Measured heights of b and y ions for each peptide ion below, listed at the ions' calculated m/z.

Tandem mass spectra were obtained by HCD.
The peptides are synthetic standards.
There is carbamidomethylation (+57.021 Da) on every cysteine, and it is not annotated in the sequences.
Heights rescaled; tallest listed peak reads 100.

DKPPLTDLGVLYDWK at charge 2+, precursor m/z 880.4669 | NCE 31
(147.113, 7) "y1"
(244.129, 3) "b2"
(333.192, 23) "y2"
(341.182, 1) "b3"
(448.219, 6) "y3"
(611.282, 5) "y4"
(710.380, 8) "y12++"
(724.366, 6) "y5"
(758.906, 100) "y13++"
(822.953, 1) "y14++"
(823.435, 1) "y6"
(880.456, 18) "y7"
(993.540, 4) "y8"
(1036.567, 3) "b10"
(1108.567, 4) "y9"
(1149.651, 1) "b11"
(1209.615, 8) "y10"
(1312.715, 1) "b12"
(1322.699, 4) "y11"
(1419.752, 12) "y12"
(1427.742, 4) "b13"
(1516.805, 7) "y13"

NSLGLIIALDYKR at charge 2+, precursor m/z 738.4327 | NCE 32
(175.119, 17) "y1"
(202.082, 27) "b2"
(303.214, 2) "y2"
(315.166, 23) "b3"
(372.188, 30) "b4"
(439.758, 2) "y7++"
(466.277, 21) "y3"
(485.272, 18) "b5"
(496.300, 3) "y8++"
(552.842, 3) "y9++"
(598.356, 7) "b6"
(637.895, 7) "y11++"
(681.411, 3) "y12++"
(694.388, 23) "y5"
(765.425, 62) "y6"
(878.509, 100) "y7"
(991.594, 69) "y8"
(1104.678, 19) "y9"
(1161.699, 72) "y10"
(1274.783, 10) "y11"

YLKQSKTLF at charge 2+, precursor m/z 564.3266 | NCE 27
(166.086, 47) "y1"
(277.155, 52) "b2"
(279.170, 23) "y2"
(425.245, 28) "b7++"
(426.253, 100) "y7++"
(481.787, 90) "b8++"
(482.795, 36) "y8++"
(508.313, 6) "y4"
(533.308, 22) "b4"
(595.345, 28) "y5"
(620.340, 8) "b5"
(723.404, 46) "y6"
(748.435, 21) "b6"
(849.483, 49) "b7"
(851.499, 90) "y7"
(962.567, 19) "b8"
(964.583, 8) "y8"

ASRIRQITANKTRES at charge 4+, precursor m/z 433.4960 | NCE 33
(106.050, 5) "y1"
(159.076, 2) "b2"
(292.685, 8) "b5++"
(309.523, 3) "b8+++"
(310.672, 8) "y5++"
(315.178, 3) "b3"
(356.714, 10) "b6++"
(367.693, 5) "y6++"
(391.194, 22) "y3"
(413.256, 15) "b7++"
(428.262, 1) "b4"
(447.597, 3) "b12+++"
(453.736, 2) "y8++"
(463.780, 38) "b8++"
(492.241, 100) "y4"
(499.299, 50) "b9++"
(499.630, 2) "b13+++"
(542.645, 10) "b14+++"
(556.320, 56) "b10++"
(620.336, 23) "y5"
(734.379, 6) "y6"
(805.416, 1) "y7"

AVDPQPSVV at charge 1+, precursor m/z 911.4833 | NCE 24
(286.140, 2) "b3"
(383.193, 2) "b4"
(401.239, 68) "y4"
(511.251, 64) "b5"
(529.298, 4) "y5"
(608.304, 6) "b6"
(626.351, 100) "y6"
(695.336, 14) "b7"
(741.378, 33) "y7"
(794.404, 81) "b8"

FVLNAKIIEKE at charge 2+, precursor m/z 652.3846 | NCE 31
(148.060, 10) "y1"
(247.144, 100) "b2"
(276.155, 45) "y2"
(360.228, 12) "b3"
(405.198, 18) "y3"
(415.753, 1) "y7++"
(472.774, 11) "y8++"
(474.271, 7) "b4"
(518.282, 14) "y4"
(529.316, 81) "y9++"
(545.308, 11) "b5"
(578.858, 26) "b10++"
(631.366, 14) "y5"
(673.403, 6) "b6"
(759.461, 16) "y6"
(786.487, 16) "b7"
(830.498, 19) "y7"
(899.571, 15) "b8"
(944.541, 38) "y8"
(1028.614, 15) "b9"
(1057.625, 60) "y9"
(1156.694, 4) "y10"

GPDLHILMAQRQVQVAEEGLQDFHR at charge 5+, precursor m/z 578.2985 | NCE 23
(155.081, 13) "b2"
(175.119, 13) "y1"
(270.108, 7) "b3"
(312.178, 7) "y2"
(317.171, 7) "b6++"
(351.670, 13) "y5++"
(373.713, 20) "b7++"
(401.191, 7) "y10+++"
(436.722, 27) "y7++"
(439.234, 13) "b8++"
(454.243, 7) "b12+++"
(459.246, 13) "y3"
(487.266, 13) "b13+++"
(501.244, 27) "y8++"
(520.251, 20) "b5"
(529.952, 53) "b14+++"
(562.975, 13) "b15+++"
(565.765, 60) "y9++"
(574.273, 33) "y4"
(586.654, 7) "b16+++"
(601.283, 100) "y10++"
(633.336, 20) "b6"
(647.329, 27) "y16+++"
(650.818, 67) "y11++"
(671.008, 60) "y17+++"
(672.683, 13) "b18+++"
(680.861, 20) "b12++"
(702.332, 33) "y5"
(714.688, 60) "y18+++"
(714.847, 13) "y12++"
(730.396, 53) "b13++"
(746.420, 13) "b7"
(752.383, 20) "y19+++"
(794.425, 73) "b14++"
(843.959, 33) "b15++"
(872.437, 7) "y7"
(879.478, 20) "b16++"

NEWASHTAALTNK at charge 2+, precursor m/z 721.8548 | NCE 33
(147.113, 33) "y1"
(244.093, 100) "b2"
(261.156, 64) "y2"
(362.203, 55) "y3"
(428.238, 8) "y8++"
(430.172, 68) "b3"
(471.754, 12) "y9++"
(475.287, 21) "y4"
(484.715, 3) "b9++"
(501.209, 24) "b4"
(507.272, 12) "y10++"
(546.325, 24) "y5"
(588.241, 6) "b5"
(600.312, 45) "y11++"
(617.362, 28) "y6"
(664.833, 7) "y12++"
(718.409, 41) "y7"
(826.348, 17) "b7"
(855.468, 34) "y8"
(897.385, 15) "b8"
(942.500, 55) "y9"
(968.422, 40) "b9"
(1013.537, 55) "y10"
(1081.506, 19) "b10"
(1199.617, 25) "y11"
(1296.597, 3) "b12"

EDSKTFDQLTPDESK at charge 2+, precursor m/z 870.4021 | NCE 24
(147.113, 5) "y1"
(234.145, 22) "y2"
(363.187, 14) "y3"
(460.204, 8) "b4"
(561.251, 11) "b5"
(575.267, 92) "y5"
(676.315, 41) "y6"
(704.851, 11) "y12++"
(708.320, 5) "b6"
(748.367, 100) "y13++"
(789.399, 11) "y7"
(805.881, 11) "y14++"
(823.347, 41) "b7"
(917.457, 41) "y8"
(951.405, 3) "b8"
(1032.484, 16) "y9"
(1064.490, 16) "b9"
(1165.537, 35) "b10"
(1179.553, 16) "y10"
(1262.590, 3) "b11"
(1280.600, 30) "y11"
(1377.617, 8) "b12"
(1506.659, 8) "b13"

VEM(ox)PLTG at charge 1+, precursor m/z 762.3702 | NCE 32
(177.087, 5) "y2"
(229.118, 23) "b2"
(290.171, 3) "y3"
(376.154, 64) "b3"
(387.224, 100) "y4"
(473.206, 6) "b4"
(534.259, 25) "y5"
(586.291, 19) "b5"
(687.338, 14) "b6"

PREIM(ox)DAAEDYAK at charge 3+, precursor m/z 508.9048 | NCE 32
(147.113, 18) "y1"
(192.106, 2) "b3++"
(218.150, 22) "y2"
(248.648, 12) "b4++"
(254.161, 8) "b2"
(322.165, 30) "b5++"
(348.664, 5) "y6++"
(379.679, 100) "b6++"
(381.213, 28) "y3"
(383.204, 47) "b3"
(415.197, 8) "b7++"
(496.288, 40) "b4"
(515.237, 1) "b9++"
(572.751, 2) "b10++"
(625.283, 44) "y5"
(643.323, 14) "b5"
(696.320, 96) "y6"
(714.327, 4) "y12++"
(758.350, 49) "b6"
(767.357, 20) "y7"
(829.387, 10) "b7"
(882.384, 30) "y8"
(900.424, 5) "b8"
(1144.494, 1) "b10"

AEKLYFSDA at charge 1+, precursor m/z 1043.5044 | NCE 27
(201.087, 4) "b2"
(292.114, 8) "y3"
(329.182, 32) "b3"
(439.182, 10) "y4"
(442.266, 97) "b4"
(602.246, 15) "y5"
(605.329, 100) "b5"
(715.330, 11) "y6"
(752.398, 91) "b6"
(839.430, 26) "b7"
(843.425, 31) "y7"
(954.457, 49) "b8"
(972.467, 10) "y8"

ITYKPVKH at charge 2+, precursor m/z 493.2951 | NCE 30
(156.077, 100) "y1"
(215.139, 32) "b2"
(386.229, 18) "y6++"
(436.753, 39) "y7++"
(480.293, 32) "y4"
(608.388, 10) "y5"
(702.419, 12) "b6"
(771.451, 24) "y6"
(830.513, 20) "b7"
(872.499, 17) "y7"

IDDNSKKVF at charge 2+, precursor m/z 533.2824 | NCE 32
(166.086, 77) "y1"
(229.118, 61) "b2"
(265.155, 24) "y2"
(344.145, 15) "b3"
(361.713, 23) "y6++"
(393.250, 22) "y3"
(419.227, 46) "y7++"
(450.743, 25) "b8++"
(476.740, 100) "y8++"
(521.345, 14) "y4"
(722.420, 21) "y6"
(801.410, 38) "b7"
(837.446, 31) "y7"
(900.479, 18) "b8"
(952.473, 77) "y8"